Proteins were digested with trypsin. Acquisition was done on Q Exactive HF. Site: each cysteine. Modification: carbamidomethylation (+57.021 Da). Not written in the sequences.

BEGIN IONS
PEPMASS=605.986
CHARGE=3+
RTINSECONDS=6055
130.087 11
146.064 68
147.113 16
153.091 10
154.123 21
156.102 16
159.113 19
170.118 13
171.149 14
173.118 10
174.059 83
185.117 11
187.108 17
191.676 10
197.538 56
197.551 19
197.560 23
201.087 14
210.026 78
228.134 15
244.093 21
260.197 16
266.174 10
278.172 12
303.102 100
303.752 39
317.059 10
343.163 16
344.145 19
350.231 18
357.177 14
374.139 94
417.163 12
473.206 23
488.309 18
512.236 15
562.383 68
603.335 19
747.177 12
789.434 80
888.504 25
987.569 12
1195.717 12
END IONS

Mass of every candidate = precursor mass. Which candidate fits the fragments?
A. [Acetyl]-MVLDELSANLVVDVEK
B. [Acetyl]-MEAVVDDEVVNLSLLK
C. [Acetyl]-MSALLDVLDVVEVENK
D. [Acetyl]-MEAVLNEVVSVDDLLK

Answer: D

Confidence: 99%
Identified fragments:
147.113,y1
260.197,y2
488.309,y4
603.335,y5
789.434,y7
888.504,y8
987.569,y9
174.059,b1
303.102,b2
374.139,b3
473.206,b4
130.087,y1-NH3
146.064,a1
159.113,int. VS-CO
187.108,int. VS
201.087,int. EA
228.134,int. LN
244.093,int. NE
343.163,int. NEV
344.145,int. DDL
357.177,int. LNE
417.163,int. SVDD